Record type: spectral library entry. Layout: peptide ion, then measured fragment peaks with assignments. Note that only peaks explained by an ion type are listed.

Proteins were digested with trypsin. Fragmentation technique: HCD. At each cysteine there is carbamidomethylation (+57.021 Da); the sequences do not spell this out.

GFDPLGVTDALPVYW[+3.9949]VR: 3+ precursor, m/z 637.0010
[
| 120.081 | 15.4 | = immonium F;
| 136.075 | 3.9 | = immonium Y;
| 169.134 | 18.4 | = PV-CO internal;
| 175.119 | 4.6 | = y1;
| 177.102 | 22.3 | = a2;
| 183.149 | 5.3 | = PL-CO internal;
| 197.129 | 11.0 | = PV internal;
| 205.096 | 11.2 | = b2;
| 211.144 | 2.3 | = PL internal;
| 217.082 | 4.2 | = TD internal;
| 268.165 | 7.2 | = PLG internal;
| 274.188 | 1.7 | = y2;
| 288.118 | 4.9 | = TDA internal;
| 320.123 | 6.9 | = b3;
| 367.233 | 5.7 | = PLGV internal;
| 383.194 | 4.3 | = DPLG internal;
| 412.226 | 35.2 | = y6^2;
| 447.237 | 1.5 | = y3-NH3;
| 464.260 | 4.3 | = y3;
| 468.282 | 1.5 | = PLGVT internal;
| 583.310 | 7.4 | = PLGVTD internal;
| 587.276 | 1.9 | = b6;
| 627.325 | 31.4 | = y4;
| 686.347 | 9.7 | = b7;
| 726.394 | 13.3 | = y5;
| 806.410 | 1.5 | = y6-NH3;
| 823.445 | 100.0 | = y6;
| 902.423 | 1.6 | = b9;
| 936.526 | 5.9 | = y7;
| 955.454 | 3.4 | = b10-H2O;
| 973.459 | 15.2 | = b10;
| 1007.565 | 1.7 | = y8;
| 1122.588 | 4.2 | = y9;
| 1223.623 | 7.0 | = y10;
| 1379.725 | 4.6 | = y12
]
Match probability: 0.90

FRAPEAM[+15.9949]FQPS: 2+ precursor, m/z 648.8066
[
| 120.081 | 26.4 | = immonium F;
| 185.091 | 1.3 | = y2-H2O;
| 203.103 | 100.0 | = y2;
| 219.080 | 1.7 | = AM[+15.9949] internal;
| 276.134 | 8.3 | = FQ internal;
| 287.151 | 4.5 | = b2-NH3;
| 304.175 | 2.9 | = b2;
| 313.151 | 3.9 | = y3-H2O;
| 336.676 | 1.8 | = b6^2;
| 347.222 | 1.2 | = a3;
| 375.214 | 1.7 | = b3;
| 401.187 | 1.2 | = b7-H2O^2;
| 410.195 | 14.3 | = b7^2;
| 483.730 | 4.1 | = b8^2;
| 601.311 | 7.0 | = b5;
| 672.348 | 14.9 | = b6;
| 755.382 | 6.7 | = b7-CH4SO;
| 801.377 | 1.1 | = b7-H2O;
| 819.382 | 35.5 | = b7;
| 902.448 | 4.1 | = b8-CH4SO;
| 938.455 | 7.9 | = a8;
| 966.450 | 10.0 | = b8;
| 1030.511 | 28.6 | = b9-CH4SO;
| 1066.513 | 17.7 | = a9;
| 1094.509 | 40.4 | = b9
]
Match probability: 0.99